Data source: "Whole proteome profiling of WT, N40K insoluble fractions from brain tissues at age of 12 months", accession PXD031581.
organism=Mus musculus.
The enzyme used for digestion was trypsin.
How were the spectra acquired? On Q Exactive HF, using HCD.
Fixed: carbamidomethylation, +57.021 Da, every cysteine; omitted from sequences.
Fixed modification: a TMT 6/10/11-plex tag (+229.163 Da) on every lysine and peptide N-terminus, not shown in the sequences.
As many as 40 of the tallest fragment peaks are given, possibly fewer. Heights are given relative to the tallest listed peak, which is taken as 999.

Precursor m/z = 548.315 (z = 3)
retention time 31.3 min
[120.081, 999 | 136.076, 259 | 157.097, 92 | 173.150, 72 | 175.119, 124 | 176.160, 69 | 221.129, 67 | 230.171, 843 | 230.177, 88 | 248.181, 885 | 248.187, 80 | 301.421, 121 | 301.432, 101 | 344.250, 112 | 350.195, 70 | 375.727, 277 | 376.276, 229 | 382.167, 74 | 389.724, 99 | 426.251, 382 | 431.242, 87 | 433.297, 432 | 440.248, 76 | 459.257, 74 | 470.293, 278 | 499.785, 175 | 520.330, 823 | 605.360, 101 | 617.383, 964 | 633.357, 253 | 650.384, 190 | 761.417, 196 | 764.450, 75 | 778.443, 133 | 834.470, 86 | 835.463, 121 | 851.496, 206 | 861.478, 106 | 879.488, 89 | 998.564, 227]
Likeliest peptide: RTYQTFPSGK [near certain]
Monoisotopic mass: 1641.9244 Da; From protein: Ciliary microtubule inner protein 2C (Cimip2c, Q9DAS2); Protein positions: 173-182; Taxon: Mus musculus; Measured neutral mass: 1641.923 Da
Ions assigned: 120.081 (Imm-F) | 136.076 (Imm-Y) | 230.171 (intact tag) | 376.276 (y1+) | 389.724 (b4++) | 431.242 (b5-H2O++) | 433.297 (y2+) | 440.248 (b5++) | 470.293 (b2-NH3+) | 520.330 (y3+) | 617.383 (y4+) | 633.357 (b3-NH3+) | 650.384 (b3+) | 761.417 (b4-NH3+) | 764.450 (y5+) | 778.443 (b4+) | 851.496 (a5+) | 861.478 (b5-H2O+) | 879.488 (b5+)